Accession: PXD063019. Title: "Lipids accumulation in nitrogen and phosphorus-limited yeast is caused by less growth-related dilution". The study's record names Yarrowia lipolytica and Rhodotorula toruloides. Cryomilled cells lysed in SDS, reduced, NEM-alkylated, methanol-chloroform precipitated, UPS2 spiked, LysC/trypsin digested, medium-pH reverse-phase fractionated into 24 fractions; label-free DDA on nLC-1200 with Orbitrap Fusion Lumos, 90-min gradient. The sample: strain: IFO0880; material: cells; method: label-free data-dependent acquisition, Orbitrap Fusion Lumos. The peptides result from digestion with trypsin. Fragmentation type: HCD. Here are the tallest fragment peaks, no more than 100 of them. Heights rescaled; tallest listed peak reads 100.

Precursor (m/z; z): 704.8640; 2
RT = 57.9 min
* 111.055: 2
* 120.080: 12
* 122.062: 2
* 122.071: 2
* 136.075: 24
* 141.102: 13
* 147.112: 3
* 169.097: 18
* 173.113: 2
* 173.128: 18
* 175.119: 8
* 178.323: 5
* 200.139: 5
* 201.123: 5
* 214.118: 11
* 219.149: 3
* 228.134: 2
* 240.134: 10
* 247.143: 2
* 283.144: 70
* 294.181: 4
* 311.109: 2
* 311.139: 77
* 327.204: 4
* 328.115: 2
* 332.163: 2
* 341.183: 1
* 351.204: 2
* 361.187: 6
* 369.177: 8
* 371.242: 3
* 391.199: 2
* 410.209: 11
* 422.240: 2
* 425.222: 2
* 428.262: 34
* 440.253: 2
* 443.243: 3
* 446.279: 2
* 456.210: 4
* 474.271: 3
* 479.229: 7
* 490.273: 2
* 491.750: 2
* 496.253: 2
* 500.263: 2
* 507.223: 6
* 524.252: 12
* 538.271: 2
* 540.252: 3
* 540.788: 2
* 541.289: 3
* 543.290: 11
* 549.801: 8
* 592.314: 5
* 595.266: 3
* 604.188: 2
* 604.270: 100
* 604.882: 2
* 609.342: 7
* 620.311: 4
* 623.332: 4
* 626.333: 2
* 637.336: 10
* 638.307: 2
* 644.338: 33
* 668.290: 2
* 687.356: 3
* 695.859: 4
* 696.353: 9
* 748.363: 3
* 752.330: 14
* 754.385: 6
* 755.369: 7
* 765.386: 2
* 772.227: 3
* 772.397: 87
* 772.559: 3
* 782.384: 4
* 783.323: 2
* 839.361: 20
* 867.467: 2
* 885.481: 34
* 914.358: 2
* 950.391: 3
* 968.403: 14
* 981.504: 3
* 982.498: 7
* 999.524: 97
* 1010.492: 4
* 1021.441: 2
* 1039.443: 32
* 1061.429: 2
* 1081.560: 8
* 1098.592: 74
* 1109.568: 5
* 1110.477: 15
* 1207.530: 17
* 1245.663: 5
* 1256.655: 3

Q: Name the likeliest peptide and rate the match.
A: YFVNIQTDGPVR
Estimated confidence: very high

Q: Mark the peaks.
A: [(175.119, "y_1"), (371.242, "y_3"), (428.262, "y_4"), (543.290, "y_5"), (644.338, "y_6"), (772.397, "y_7"), (885.481, "y_8"), (443.243, "y_8^2"), (999.524, "y_9"), (500.263, "y_9^2"), (1098.592, "y_10"), (549.801, "y_10^2"), (1245.663, "y_11"), (623.332, "y_11^2"), (311.139, "b_2"), (410.209, "b_3"), (524.252, "b_4"), (637.336, "b_5"), (626.333, "y_6-H2O"), (754.385, "y_7-H2O"), (755.369, "y_7-NH3"), (867.467, "y_8-H2O"), (981.504, "y_9-H2O"), (982.498, "y_9-NH3"), (491.750, "y_9-NH3^2"), (1081.560, "y_10-NH3"), (541.289, "y_10-NH3^2"), (507.223, "b_4-NH3"), (620.311, "b_5-NH3"), (748.363, "b_6-NH3"), (283.144, "a_2"), (496.253, "a_4"), (609.342, "a_5"), (695.859, "precursor-H2O^2"), (696.353, "precursor-NH3^2"), (200.139, "internal-NI-CO"), (214.118, "internal-VN"), (219.149, "internal-FV-CO"), (228.134, "internal-NI"), (247.143, "internal-FV"), (327.204, "internal-VNI"), (361.187, "internal-FVN"), (369.177, "internal-DGPV"), (474.271, "internal-FVNI"), (120.080, "imm F"), (136.075, "imm Y")]

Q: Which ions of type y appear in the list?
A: y1, y3, y4, y5, y6, y7, y8, y9, y10 and y11.

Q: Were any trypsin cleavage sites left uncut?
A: Missed sites: 0.